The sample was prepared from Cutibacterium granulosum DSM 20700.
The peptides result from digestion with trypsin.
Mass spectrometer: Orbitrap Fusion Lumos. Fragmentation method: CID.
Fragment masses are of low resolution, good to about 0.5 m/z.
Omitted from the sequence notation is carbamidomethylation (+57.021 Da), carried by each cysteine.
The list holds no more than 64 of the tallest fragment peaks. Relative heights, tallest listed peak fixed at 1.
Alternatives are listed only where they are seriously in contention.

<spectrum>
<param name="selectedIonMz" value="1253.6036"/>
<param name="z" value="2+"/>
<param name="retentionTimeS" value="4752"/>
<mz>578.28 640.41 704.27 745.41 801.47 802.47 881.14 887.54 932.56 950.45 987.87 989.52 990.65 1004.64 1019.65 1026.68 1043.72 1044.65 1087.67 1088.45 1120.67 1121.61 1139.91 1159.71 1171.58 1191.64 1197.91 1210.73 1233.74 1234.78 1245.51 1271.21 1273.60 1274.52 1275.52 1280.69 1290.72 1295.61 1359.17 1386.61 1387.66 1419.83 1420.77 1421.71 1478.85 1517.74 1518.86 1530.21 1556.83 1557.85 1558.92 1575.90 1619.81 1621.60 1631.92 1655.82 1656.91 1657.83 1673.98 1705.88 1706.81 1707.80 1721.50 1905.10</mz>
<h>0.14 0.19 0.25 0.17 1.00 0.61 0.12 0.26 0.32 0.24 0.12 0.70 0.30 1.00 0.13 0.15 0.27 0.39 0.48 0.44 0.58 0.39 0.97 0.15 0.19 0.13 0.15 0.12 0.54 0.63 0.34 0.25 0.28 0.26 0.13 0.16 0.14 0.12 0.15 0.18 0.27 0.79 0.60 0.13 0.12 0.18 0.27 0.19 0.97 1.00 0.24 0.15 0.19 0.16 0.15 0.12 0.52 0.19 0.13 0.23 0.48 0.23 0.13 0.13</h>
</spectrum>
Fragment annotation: y7+ at 801.47, y8+ at 932.56, y9+ at 989.52, y10+ at 1120.67, y11+ at 1233.74, y12+ at 1419.83, y13+ at 1556.83, y14+ at 1655.82, y20++ at 1139.91, b9+ at 950.45, b10+ at 1087.67, b11+ at 1273.60, b13+ at 1517.74, b15+ at 1705.88, precursor-NH3++ at 1245.51, y7+ iso1 at 802.47, y9+ iso1 at 990.65, y10+ iso1 at 1121.61, b11+ iso1 at 1274.52, y12+ iso1 at 1420.77, y13+ iso1 at 1557.85
Peptide: IDVGDGFFVHWLMGMPITDAER (0.90)
Modifications: none | Formula: C114H168N28O32S2 | Mass error: +4.2 ppm | Matched intensity: 53% | Bond coverage: 9 of 21 | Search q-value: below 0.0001 | Source protein: Suppressor of fused-like domain-containing protein (L860_06895, A0A9X5LU24) | Residues: 178-199 | Taxon: Cutibacterium granulosum